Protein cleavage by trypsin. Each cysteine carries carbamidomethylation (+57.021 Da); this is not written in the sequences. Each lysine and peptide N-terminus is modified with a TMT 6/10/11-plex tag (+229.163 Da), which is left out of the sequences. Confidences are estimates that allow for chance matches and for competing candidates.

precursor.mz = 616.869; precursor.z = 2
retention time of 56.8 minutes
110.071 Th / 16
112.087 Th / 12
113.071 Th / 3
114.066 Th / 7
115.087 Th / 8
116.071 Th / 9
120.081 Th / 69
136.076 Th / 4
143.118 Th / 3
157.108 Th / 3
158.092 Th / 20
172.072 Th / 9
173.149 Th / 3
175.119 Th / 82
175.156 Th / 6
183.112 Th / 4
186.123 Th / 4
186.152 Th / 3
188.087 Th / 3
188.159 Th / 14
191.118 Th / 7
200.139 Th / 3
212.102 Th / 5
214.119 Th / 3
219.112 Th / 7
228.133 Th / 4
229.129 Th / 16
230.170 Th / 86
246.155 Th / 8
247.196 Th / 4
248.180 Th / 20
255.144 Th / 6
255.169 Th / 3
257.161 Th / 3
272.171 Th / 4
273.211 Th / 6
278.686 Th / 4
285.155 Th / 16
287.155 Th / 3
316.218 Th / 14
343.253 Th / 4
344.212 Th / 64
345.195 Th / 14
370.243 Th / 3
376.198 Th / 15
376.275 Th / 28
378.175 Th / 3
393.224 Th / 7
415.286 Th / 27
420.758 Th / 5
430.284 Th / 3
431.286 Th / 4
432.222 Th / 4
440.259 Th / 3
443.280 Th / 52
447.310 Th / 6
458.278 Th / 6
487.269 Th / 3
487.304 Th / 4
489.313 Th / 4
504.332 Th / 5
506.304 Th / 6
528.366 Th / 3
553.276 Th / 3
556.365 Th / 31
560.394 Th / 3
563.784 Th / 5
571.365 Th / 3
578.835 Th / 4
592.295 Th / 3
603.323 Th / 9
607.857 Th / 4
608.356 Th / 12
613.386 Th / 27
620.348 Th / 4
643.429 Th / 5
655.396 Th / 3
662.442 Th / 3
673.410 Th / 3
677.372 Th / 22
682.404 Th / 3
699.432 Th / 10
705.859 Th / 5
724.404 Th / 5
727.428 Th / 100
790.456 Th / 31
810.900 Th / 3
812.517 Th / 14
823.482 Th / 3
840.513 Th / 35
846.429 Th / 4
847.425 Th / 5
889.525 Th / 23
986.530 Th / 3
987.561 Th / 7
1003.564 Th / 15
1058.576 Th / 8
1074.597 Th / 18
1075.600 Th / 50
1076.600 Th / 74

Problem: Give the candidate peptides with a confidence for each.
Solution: NVIGNIFAR
Estimated confidence: 99%

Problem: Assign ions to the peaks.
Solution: imm R-NH3 = 112.087, imm F = 120.081, y(1)-H2O = 157.108, y(1)-NH3 = 158.092, int(GN) = 172.072, y(1) = 175.119, int(FA-CO) = 191.118, int(NI-CO) = 200.139, int(FA) = 219.112, int(NI) = 228.133, y(2)-NH3 = 229.129, intact tag = 230.170, y(2) = 246.155, int(IGN) = 285.155, a(1) = 316.218, b(1) = 344.212, y(3)-NH3 = 376.198, y(3) = 393.224, a(2) = 415.286, int(GNIF) = 432.222, b(2) = 443.280, y(4) = 506.304, a(3) = 528.366, b(3) = 556.365, y(5)-NH3 = 603.323, parent-H2O(2+) = 607.857, parent-NH3(2+) = 608.356, b(4) = 613.386, y(5) = 620.348, y(6) = 677.372, a(5) = 699.432, b(5) = 727.428, y(7) = 790.456, a(6) = 812.517, b(6)-NH3 = 823.482, b(6) = 840.513, y(8) = 889.525

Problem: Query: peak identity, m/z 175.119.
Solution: m/z 175.119 corresponds to y(1), i.e. the last residue (R), charge 1+.

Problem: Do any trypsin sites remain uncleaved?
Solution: Missed sites: 0.

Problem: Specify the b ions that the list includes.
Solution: b1, b2, b3, b4, b5 and b6.

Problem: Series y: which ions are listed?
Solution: y1, y2, y3, y4, y5, y6, y7 and y8.